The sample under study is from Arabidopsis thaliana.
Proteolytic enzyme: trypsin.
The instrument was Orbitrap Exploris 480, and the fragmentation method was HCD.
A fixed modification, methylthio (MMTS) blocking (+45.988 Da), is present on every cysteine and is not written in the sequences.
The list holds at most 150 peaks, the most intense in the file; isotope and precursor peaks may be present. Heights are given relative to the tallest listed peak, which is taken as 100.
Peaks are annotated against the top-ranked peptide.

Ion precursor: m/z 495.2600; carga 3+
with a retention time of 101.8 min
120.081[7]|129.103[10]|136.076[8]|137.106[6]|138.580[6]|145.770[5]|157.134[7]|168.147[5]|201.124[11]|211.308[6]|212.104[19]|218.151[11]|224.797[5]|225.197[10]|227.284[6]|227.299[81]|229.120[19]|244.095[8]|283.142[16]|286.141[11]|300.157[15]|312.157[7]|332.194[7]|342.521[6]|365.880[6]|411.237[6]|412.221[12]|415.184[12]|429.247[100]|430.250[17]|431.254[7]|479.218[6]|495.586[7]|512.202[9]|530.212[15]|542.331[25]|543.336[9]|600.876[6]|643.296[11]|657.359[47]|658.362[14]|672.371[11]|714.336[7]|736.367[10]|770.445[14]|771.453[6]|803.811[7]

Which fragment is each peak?
y1-H2O at 129.10; y2-NH3 at 201.12; internal PN at 212.10; y2 at 218.15; internal DL at 229.12; internal PNA at 283.14; b3 at 286.14; internal GLE at 300.16; y3 at 332.19; y4-H2O at 411.24; y4-NH3 at 412.22; b4 at 415.18; y4 at 429.25; y4 isotope at 430.25; y4 2nd isotope at 431.25; b5-H2O at 512.20; b5 at 530.21; y5 at 542.33; y5 isotope at 543.34; b6 at 643.30; y6 at 657.36; y6 isotope at 658.36; b7 at 714.34; y7 at 770.45; y7 isotope at 771.45

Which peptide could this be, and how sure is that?
1. DGLEDLALDIPNAK (prob. 0.98)

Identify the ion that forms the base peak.
It is y4 at m/z 429.247: the last 4 residues (PNAK), charge 1+.

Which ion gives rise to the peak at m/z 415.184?
That peak, m/z 415.184, is b4: the first 4 residues (DGLE), charge 1+.

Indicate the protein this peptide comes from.
MA3 DOMAIN-CONTAINING TRANSLATION REGULATORY FACTOR 3 (MRF3, Q8W4Q4), residues 658 to 671; number of other genes with the same peptide: 1.

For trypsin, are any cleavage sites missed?
No missed sites.